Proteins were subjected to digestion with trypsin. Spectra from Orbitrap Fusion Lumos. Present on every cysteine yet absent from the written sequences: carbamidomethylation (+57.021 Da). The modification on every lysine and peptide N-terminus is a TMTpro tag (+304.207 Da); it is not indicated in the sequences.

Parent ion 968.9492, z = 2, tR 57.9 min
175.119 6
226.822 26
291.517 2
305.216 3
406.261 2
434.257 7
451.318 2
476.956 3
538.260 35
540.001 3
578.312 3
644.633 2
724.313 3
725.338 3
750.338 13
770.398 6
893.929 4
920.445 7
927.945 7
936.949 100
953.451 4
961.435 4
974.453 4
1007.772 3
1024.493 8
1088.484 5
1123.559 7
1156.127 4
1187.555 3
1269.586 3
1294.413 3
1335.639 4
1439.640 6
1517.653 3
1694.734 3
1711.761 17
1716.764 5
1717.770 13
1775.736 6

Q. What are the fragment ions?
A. 175.119 = y1 | 538.260 = y4 | 750.338 = y6 | 920.445 = y8 | 434.257 = b1 | 578.312 = b3 | 725.338 = b4 | 1088.484 = b7 | 1187.555 = b8 | 1439.640 = y13-CH4SO | 953.451 = b6-CH4SO | 1024.493 = b7-CH4SO | 1123.559 = b8-CH4SO | 1335.639 = b10-CH4SO | 406.261 = a1 | 936.949 = prec-CH4SO^2+ | 305.216 = intact tag

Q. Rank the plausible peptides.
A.
- EGSM[+15.9949]YEAVPDFSER	99%

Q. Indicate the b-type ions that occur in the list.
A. b1, b3, b4, b7 and b8.

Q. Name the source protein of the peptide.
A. Pyruvate dehydrogenase E1 component (ace, Q6MQR6), residues 185 to 198.

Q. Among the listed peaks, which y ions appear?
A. y1, y4, y6 and y8.